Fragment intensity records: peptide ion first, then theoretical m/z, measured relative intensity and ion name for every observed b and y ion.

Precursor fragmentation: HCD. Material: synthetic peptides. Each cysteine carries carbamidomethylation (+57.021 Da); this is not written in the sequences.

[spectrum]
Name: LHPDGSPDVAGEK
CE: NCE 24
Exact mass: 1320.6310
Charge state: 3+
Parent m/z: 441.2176
| MZ | Rel. Int. | Ion |
| :--- | :--- | :--- |
| 147.113 | 80 | y1 |
| 251.150 | 290 | b2 |
| 252.145 | 30 | y5(2+) |
| 276.155 | 20 | y2 |
| 304.145 | 40 | b6(2+) |
| 333.177 | 210 | y3 |
| 352.672 | 10 | b7(2+) |
| 358.185 | 1000 | y7(2+) |
| 401.701 | 10 | y8(2+) |
| 404.214 | 530 | y4 |
| 410.185 | 40 | b8(2+) |
| 459.719 | 20 | b9(2+) |
| 463.230 | 20 | b4 |
| 503.282 | 300 | y5 |
| 520.251 | 170 | b5 |
| 536.251 | 40 | y11(2+) |
| 607.283 | 440 | b6 |
| 618.309 | 320 | y6 |
| 715.362 | 310 | y7 |
| 819.363 | 300 | b8 |
| 918.432 | 20 | b9 |
| 974.443 | 10 | y10 |

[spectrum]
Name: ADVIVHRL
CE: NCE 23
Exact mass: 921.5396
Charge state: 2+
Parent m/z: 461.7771
| MZ | Rel. Int. | Ion |
| :--- | :--- | :--- |
| 187.071 | 140 | b2 |
| 262.669 | 50 | y4(2+) |
| 286.140 | 760 | b3 |
| 288.203 | 150 | y2 |
| 319.211 | 310 | y5(2+) |
| 368.745 | 840 | y6(2+) |
| 396.230 | 200 | b7(2+) |
| 399.224 | 280 | b4 |
| 425.262 | 580 | y3 |
| 426.259 | 340 | y7(2+) |
| 498.292 | 70 | b5 |
| 524.330 | 1000 | y4 |
| 635.351 | 40 | b6 |
| 637.414 | 520 | y5 |
| 736.483 | 100 | y6 |
| 851.510 | 20 | y7 |

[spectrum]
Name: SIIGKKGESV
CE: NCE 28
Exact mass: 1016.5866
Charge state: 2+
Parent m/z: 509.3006
| MZ | Rel. Int. | Ion |
| :--- | :--- | :--- |
| 118.086 | 20 | y1 |
| 201.123 | 500 | b2 |
| 205.118 | 80 | y2 |
| 314.207 | 60 | b3 |
| 352.701 | 30 | y7(2+) |
| 371.229 | 10 | b4 |
| 407.245 | 20 | b8(2+) |
| 409.243 | 1000 | y8(2+) |
| 450.761 | 30 | b9(2+) |
| 465.785 | 100 | y9(2+) |
| 519.277 | 100 | y5 |
| 627.419 | 10 | b6 |
| 647.372 | 60 | y6 |
| 704.394 | 600 | y7 |
| 813.483 | 50 | b8 |
| 817.478 | 670 | y8 |